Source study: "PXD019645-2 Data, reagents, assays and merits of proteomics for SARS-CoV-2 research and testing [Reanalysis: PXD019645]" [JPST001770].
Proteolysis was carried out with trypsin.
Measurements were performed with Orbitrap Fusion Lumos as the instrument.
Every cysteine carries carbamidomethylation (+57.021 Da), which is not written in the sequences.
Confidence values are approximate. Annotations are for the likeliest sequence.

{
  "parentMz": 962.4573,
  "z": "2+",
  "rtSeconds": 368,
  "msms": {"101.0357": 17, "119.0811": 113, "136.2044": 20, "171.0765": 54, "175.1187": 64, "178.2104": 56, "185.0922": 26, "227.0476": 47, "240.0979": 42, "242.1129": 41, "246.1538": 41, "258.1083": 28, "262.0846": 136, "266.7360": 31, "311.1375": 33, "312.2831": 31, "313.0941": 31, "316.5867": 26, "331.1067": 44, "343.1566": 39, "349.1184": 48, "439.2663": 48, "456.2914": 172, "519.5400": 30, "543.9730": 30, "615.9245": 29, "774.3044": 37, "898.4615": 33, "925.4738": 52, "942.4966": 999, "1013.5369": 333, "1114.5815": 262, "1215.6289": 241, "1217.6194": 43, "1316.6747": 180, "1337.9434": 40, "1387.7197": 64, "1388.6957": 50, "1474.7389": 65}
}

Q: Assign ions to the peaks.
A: 175.1187 -> y1; 185.0922 -> int PS; 246.1538 -> y2; 262.0846 -> b2; 331.1067 -> b3-H2O; 349.1184 -> b3; 439.2663 -> y4-NH3; 456.2914 -> y4; 925.4738 -> y9-NH3; 942.4966 -> y9; 1013.5369 -> y10; 1114.5815 -> y11; 1215.6289 -> y12; 1316.6747 -> y13; 1387.7197 -> y14; 1474.7389 -> y15

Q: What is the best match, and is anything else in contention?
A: TCSTSATTTAPSNSTPIAR (99%)

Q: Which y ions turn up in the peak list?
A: y1, y2, y4, y9, y10, y11, y12, y13, y14 and y15.

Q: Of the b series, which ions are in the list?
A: b2 and b3.